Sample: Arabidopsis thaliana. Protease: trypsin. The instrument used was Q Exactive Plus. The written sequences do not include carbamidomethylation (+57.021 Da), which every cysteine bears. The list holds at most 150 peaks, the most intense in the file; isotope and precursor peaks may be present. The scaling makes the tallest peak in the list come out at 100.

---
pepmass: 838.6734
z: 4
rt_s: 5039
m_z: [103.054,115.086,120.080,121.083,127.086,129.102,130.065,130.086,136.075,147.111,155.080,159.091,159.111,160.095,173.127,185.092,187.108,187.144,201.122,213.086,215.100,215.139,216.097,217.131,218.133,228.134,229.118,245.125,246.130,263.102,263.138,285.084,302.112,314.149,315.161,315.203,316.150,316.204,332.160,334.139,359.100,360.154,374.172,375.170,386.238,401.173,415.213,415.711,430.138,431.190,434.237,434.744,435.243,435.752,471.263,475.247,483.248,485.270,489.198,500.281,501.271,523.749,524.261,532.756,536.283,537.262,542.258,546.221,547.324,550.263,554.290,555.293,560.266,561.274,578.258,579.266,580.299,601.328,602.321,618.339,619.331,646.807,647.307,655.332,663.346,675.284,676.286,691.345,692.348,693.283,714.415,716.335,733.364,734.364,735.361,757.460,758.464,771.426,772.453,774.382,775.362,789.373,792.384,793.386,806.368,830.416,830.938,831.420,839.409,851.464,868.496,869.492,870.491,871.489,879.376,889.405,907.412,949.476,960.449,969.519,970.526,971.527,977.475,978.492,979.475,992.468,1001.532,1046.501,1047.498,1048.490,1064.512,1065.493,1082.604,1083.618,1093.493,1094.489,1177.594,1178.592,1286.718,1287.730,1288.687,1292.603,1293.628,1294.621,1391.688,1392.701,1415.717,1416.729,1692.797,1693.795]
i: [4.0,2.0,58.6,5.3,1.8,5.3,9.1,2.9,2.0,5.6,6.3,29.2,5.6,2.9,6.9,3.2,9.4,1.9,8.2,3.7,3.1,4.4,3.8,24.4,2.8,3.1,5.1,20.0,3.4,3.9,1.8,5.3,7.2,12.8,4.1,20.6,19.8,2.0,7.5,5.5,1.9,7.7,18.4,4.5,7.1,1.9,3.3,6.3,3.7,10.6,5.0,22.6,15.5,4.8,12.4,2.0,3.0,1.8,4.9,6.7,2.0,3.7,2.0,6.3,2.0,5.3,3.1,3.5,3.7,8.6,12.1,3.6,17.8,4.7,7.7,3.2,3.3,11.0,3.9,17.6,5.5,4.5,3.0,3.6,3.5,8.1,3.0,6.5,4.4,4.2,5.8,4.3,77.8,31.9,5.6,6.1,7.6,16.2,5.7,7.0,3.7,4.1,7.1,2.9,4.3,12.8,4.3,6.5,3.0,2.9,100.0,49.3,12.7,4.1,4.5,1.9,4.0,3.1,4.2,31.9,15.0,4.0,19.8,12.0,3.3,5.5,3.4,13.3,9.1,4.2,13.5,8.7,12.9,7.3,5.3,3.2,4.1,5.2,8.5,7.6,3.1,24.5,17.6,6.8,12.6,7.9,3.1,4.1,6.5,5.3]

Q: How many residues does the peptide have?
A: Peptide length = 30 residues.

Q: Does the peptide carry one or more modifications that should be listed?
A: The answer is no.

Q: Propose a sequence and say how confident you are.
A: RTNVFDPFSLDVWDPFEGFLTPGLTNAPAK
P(correct): 0.99

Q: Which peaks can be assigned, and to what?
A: 120.08 immonium F, 121.08 immonium F isotope, 127.09 int PG-CO, 129.10 y1-H2O, 130.09 y1-NH3, 147.11 y1, 155.08 int PG, 159.09 immonium W, 160.10 immonium W isotope, 185.09 int DP-CO, 187.11 int DV-CO, 187.14 int LT-CO, 201.12 y2-NH3, 213.09 int DP, 215.10 int DV, 215.14 int LT, 216.10 int TN, 217.13 int PF-CO, 218.13 int PF-CO isotope, 229.12 int LD, 245.13 int PF, 246.13 int PF isotope, 263.10 int FD, 302.11 int WD, 314.15 int PFS-H2O, 315.20 y3, 316.15 int SLD, 316.20 y3 isotope, 332.16 int PFS, 334.14 int FEG, 360.15 int FDP, 374.17 int PFE, 386.24 y4, 415.71 b7++, 431.19 int PFEG, 434.74 y9++, 435.24 y9++ isotope, 471.26 b4, 483.25 y5-NH3, 485.27 y10++, 489.20 int DPFE, 500.28 y5, 523.75 b9-H2O++, 532.76 b9++, 554.29 int PGLTNA, 555.29 int PGLTNA isotope, 560.27 int PFSLD, 561.27 int PFSLD isotope, 578.26 int PFEGF, 579.27 int PFEGF isotope, 580.30 b10-H2O++, 601.33 y6, 618.34 b5, 646.81 b11++, 647.31 b11++ isotope, 691.35 int PFEGFL, 692.35 int PFEGFL isotope, 714.42 y7, 716.34 b6-NH3, 733.36 b6, 734.36 b6 isotope, 771.43 y8, 774.38 y28++++, 789.37 b13++, 830.42 b7, 831.42 b7 isotope, 851.46 y9-NH3, 868.50 y9, 869.49 y9 isotope, 870.49 y9 2nd isotope, 871.49 y9 3rd isotope, 960.45 b8-NH3, 969.52 y10, 970.53 y10 isotope, 971.53 y10 2nd isotope, 977.48 b8, 1046.50 b9-H2O, 1047.50 b9-H2O isotope, 1064.51 b9, 1082.60 y11, 1177.59 b10, 1178.59 b10 isotope, 1286.72 y13, 1287.73 y13 isotope, 1292.60 b11, 1391.69 b12, 1392.70 b12 isotope, 1692.80 b14, 1693.80 b14 isotope